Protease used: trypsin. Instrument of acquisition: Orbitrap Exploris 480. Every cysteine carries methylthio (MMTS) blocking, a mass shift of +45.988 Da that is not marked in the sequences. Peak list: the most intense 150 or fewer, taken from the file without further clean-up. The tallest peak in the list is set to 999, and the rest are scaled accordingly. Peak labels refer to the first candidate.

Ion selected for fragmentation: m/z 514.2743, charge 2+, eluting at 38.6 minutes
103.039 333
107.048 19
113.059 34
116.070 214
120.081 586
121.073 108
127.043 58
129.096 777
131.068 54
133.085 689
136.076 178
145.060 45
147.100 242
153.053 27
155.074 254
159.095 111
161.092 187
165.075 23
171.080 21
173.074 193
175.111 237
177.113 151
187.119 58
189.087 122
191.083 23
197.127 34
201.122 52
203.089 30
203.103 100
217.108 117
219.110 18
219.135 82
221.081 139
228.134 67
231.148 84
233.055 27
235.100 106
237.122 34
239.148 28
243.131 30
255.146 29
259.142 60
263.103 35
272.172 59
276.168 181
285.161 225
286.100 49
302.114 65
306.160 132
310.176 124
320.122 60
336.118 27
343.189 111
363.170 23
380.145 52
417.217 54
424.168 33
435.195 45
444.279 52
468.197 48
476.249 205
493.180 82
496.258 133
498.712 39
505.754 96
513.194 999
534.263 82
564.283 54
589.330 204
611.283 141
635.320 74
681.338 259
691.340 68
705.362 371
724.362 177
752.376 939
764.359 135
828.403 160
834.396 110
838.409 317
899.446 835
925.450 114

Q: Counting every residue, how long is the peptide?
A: The peptide has 8 residues.

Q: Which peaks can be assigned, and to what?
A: 120.081 (Imm-F), 259.142 (b2-17), 276.168 (b2), 306.160 (y2), 435.195 (y3), 505.754 (p-17^2), 534.263 (y4), 681.338 (y5), 705.362 (b6-17), 752.376 (y6), 899.446 (y7)

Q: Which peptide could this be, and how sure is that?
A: KFAFVEMR
Certainty: firm
Further peaks fit a co-eluting peptide: STNLDWYK, charge 2, m/z 513.75; its peaks: 189.087 (b2), 310.176 (y2), 496.258 (y3), 611.283 (y4), 724.362 (y5), 838.409 (y6)